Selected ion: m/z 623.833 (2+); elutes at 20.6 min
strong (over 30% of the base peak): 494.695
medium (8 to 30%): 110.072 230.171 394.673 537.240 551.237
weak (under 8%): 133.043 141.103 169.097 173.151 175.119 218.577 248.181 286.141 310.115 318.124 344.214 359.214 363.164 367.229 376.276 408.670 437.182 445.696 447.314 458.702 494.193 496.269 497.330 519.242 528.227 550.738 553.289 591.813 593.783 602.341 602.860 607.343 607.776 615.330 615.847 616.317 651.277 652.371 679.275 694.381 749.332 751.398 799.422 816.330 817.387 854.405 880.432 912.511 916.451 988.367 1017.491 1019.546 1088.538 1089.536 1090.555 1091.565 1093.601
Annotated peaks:
230.171 whole tag
110.072 H immonium
175.119 y1
799.422 b5
880.432 y7
751.398 y6
367.229 b1
496.269 b2
318.124 y2-NH3
652.371 b4
694.381 y5
133.043 C(cam) immonium
912.511 b6
553.289 b3
615.330 p-NH3^2+
Peptide candidates: {"[TMT6plex]-HEGVFIC[Carbamidomethyl]R": "90%"}
Monoisotopic mass: 1245.6491 Da
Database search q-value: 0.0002
Protein: rRNA 2'-O-methyltransferase fibrillarin (Fbl, P22509)
Residues: 99-106
Taxon: Rattus norvegicus
Observed mass: 1245.651 Da
Residues whose order the peaks leave open: none

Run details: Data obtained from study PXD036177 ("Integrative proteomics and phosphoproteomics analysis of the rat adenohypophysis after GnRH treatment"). The sample was obtained from Rattus norvegicus. The sample: material: adenohypophysis; multiplexed conditions: negative control and GnRH (gonadorelin) treated. The proteins underwent trypsin digestion. The mass spectrometer used was Q Exactive HF, with HCD as the fragmentation method.